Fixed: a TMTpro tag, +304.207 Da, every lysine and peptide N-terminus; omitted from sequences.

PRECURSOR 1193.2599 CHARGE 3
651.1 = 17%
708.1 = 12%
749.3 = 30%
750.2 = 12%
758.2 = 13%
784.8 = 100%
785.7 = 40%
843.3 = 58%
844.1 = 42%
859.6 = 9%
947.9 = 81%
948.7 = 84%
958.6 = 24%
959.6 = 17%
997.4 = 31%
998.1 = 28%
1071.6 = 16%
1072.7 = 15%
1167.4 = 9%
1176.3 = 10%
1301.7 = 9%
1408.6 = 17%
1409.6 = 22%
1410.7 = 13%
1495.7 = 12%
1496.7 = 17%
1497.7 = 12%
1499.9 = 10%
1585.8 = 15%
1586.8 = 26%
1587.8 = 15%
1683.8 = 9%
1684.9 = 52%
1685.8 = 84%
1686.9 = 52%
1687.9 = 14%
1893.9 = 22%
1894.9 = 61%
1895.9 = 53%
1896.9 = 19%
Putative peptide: EFDYVINDLTAVPISTSPEEDSTWEFLR, 90%
PTMs: only the fixed ones; Elemental formula: C156[13C]7H242N34[15N]2O54; Mass error: +3.0 ppm; Explained intensity: 39%; Protein: Spermine synthase (SMS, P52788); Residues: 269-296; Order not shown by the fragments: E1-V5, N7-D8, L9-T10, P13-I14, S15-T16, P18-R28
Assigned peaks:
651.1 = 17% b8++
708.1 = 12% none
749.3 = 30% none
750.2 = 12% none
758.2 = 13% b10++
784.8 = 100% none
785.7 = 40% none
843.3 = 58% none
844.1 = 42% none
859.6 = 9% none
947.9 = 81% y16++ or b14++
948.7 = 84% none
958.6 = 24% b5
959.6 = 17% b5 M+1
997.4 = 31% y17++
998.1 = 28% none
1071.6 = 16% b6
1072.7 = 15% none
1167.4 = 9% none
1176.3 = 10% none
1301.7 = 9% y23-H2O++
1408.6 = 17% y11
1409.6 = 22% none
1410.7 = 13% none
1495.7 = 12% y12
1496.7 = 17% b10-H2O
1497.7 = 12% none
1499.9 = 10% none
1585.8 = 15% b11
1586.8 = 26% none
1587.8 = 15% none
1683.8 = 9% y14
1684.9 = 52% b12
1685.8 = 84% none
1686.9 = 52% none
1687.9 = 14% none
1893.9 = 22% y16
1894.9 = 61% b14
1895.9 = 53% b14 M+1
1896.9 = 19% none

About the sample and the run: Material from Homo sapiens was analysed. Digestion was done with trypsin. Spectra were acquired by CID fragmentation; the instrument was Orbitrap Fusion Lumos. Low-resolution MS/MS; allow 0.5 m/z on fragment masses.